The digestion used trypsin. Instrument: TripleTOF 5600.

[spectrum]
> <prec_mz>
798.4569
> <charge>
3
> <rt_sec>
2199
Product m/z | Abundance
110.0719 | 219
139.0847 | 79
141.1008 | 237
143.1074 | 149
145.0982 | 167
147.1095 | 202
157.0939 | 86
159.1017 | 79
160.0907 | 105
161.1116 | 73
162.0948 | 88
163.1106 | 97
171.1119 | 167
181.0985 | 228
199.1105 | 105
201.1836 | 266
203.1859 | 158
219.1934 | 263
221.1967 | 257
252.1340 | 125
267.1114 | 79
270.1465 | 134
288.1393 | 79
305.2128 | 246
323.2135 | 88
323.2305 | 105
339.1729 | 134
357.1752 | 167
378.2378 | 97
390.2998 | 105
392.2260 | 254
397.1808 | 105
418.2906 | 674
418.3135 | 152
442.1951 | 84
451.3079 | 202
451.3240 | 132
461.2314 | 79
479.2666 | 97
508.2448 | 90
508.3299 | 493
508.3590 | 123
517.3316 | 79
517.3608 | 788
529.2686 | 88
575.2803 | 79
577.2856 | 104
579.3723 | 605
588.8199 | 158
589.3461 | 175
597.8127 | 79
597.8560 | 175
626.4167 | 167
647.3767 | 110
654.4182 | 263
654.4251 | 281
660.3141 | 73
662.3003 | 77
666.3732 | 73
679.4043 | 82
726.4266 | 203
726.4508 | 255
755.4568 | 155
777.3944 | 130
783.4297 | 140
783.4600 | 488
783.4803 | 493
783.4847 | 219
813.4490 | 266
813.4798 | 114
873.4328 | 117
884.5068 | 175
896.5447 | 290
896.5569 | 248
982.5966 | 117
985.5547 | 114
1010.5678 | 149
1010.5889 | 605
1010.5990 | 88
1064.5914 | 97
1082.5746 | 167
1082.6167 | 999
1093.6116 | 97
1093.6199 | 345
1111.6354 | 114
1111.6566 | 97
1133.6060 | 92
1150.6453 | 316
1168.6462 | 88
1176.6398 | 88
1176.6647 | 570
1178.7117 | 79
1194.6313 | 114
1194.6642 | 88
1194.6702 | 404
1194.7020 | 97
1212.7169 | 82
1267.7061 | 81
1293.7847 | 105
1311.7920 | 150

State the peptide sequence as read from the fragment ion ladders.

Precursor neutral mass is 2392.349 Da (m/z 798.4569, charge state 3+).

y ladder (C-terminus first), start = water + proton (19.018):
y2 508.3299: +489.3121 = a gap (could be G + K(+304.21), in either order)
y3 579.3723: +71.0424 = A
y5 813.4798: +234.1075 = a gap (could be A + Y, or F + S, or H + P, in either order)
y6 884.5068: +71.0270 = A
y7 985.5547: +101.0479 = T
y8 1082.6167: +97.0620 = P
Remainder from the last y ion to MH+: 1310.74 = a gap that this step does not resolve

With a proton (1.007) as the starting point, the b ladder from the N-terminus reads:
b1 418.2906: +417.2833 = L/I with the terminal +304.21
b2 517.3608: +99.0702 = V
b3 654.4251: +137.0643 = H
b4 783.4600: +129.0349 = E
b5 896.5447: +113.0847 = L/I
b6 1010.5889: +114.0442 = N
b7 1111.6354: +101.0465 = T

Given the precursor mass, the b ion at 1111.6354 and the y ion at 1082.6167 break bonds that are 200.11 apart: a gap (could be L/I + S, or T + V, in either order)

Reading, N- to C-terminus: [+304.2054]-LVHELNT[200.11]PTA[234.1075]A[489.3121] (unresolved stretches are given as masses). Mass does not tell L from I, so L stands for either.

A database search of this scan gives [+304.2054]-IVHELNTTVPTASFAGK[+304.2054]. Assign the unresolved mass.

Gap 200.11 -> TV (200.116)
Gap 234.1075 -> SF (234.100)
Gap 489.3121 -> GK[+304.2054] (489.322)
Its calculated mass is 2392.358 Da, and the precursor gives 2392.349.

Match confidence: confident
Annotation: imm H 110.0719, tag ion 305.2128, int. ELN 357.1752, a1 390.2998, b1 418.2906, y2 508.3299, b2 517.3608, int. PTASFA 575.2803, y3 579.3723, a3 626.4167, b9-H2O^2 647.3767, b3 654.4251, b4 783.4600, y5 813.4798, y6 884.5068, b5 896.5447, a6 982.5966, y7 985.5547, b6 1010.5889, y8-H2O 1064.5914, y8 1082.6167, b7-H2O 1093.6199, b7 1111.6354, b8-H2O 1194.6702